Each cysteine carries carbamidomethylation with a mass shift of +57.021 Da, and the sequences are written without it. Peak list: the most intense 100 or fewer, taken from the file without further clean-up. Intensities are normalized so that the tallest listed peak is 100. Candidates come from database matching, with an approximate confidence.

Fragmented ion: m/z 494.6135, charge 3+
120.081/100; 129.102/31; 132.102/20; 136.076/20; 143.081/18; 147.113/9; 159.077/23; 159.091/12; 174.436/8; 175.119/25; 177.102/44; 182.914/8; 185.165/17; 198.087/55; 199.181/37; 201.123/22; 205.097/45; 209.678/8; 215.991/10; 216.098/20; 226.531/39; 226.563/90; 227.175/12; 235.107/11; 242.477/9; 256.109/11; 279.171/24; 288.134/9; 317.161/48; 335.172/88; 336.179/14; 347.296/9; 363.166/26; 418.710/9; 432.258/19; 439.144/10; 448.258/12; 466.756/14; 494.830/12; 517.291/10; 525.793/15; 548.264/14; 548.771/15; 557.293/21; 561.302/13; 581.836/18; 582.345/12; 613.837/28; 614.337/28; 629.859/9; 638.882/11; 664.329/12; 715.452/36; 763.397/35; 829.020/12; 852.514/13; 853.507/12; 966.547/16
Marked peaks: y(1) +R = 175.12 | y(4) +TVG = 432.26 | y(7) +GLL = 715.45 | y(8) +H = 852.51 | y(9) +N = 966.55 | y(10)(2+) +M(+15.99) = 557.29 | y(11)(2+) +L = 613.84 | b(2) +AA = 143.08 | b(10)(2+) = 525.79 | y(11)-64(2+) = 581.84 | y(11)(2+) iso1 = 614.34
Ranking: {"AAILM(+15.99)NHGLLTVGR": 0.99}
Formula: C64H112N20O18S; Calculated mass: 1480.8184 Da; Mass error: +0.2 ppm; Intensity explained: 18%; Cleavages seen: 8 of 13; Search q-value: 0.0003; Protein match: Class II aldolase/adducin N-terminal domain-containing protein (FOMPIDRAFT_128521, S8FCY2); Protein positions: 210-223; Residues the ladder does not order: G8-L10, T11-G13

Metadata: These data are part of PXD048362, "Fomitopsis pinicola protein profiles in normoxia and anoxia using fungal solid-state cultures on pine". The sample was taken from Fomitopsis pinicola. Peptides were produced with trypsin as the protease. The mass spectrometer was Orbitrap Exploris 480.